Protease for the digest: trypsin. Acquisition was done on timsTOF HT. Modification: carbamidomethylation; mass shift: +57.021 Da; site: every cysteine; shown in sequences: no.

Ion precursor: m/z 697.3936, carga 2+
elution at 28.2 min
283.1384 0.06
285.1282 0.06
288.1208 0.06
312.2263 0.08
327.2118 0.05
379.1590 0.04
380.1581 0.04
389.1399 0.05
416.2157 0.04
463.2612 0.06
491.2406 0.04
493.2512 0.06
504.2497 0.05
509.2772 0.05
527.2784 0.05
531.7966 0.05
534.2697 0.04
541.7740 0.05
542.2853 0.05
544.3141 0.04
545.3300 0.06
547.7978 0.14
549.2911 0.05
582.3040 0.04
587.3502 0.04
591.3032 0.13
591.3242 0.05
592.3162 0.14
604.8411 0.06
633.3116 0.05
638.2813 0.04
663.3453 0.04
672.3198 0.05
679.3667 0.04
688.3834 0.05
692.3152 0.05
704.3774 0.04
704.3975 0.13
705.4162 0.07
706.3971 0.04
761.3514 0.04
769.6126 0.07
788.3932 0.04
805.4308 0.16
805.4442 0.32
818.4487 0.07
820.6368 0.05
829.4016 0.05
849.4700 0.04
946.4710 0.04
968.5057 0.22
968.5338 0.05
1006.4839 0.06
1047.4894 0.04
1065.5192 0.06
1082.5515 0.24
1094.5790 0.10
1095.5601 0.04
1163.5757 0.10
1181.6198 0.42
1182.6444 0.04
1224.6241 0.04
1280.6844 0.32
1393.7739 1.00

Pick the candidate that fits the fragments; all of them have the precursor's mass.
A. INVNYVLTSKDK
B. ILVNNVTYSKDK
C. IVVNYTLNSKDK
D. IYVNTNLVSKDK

C, i.e. IVVNYTLNSKDK. Matched b and y ions by option: 1 for A, 1 for B, 9 for C and 3 for D.

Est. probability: 0.99
Fragment ions: p at 1393.77; y10 at 1181.62; y7 at 805.44; y11 at 1280.68; y9 at 1082.55; y8 at 968.51; y6 at 704.40; y5 at 591.30; b3 at 312.23; y9-NH3 at 1065.52; p-H2O++ at 688.38; y9++ at 541.77; TLNS internal at 416.22; y10-H2O++ at 582.30; NYT internal at 379.16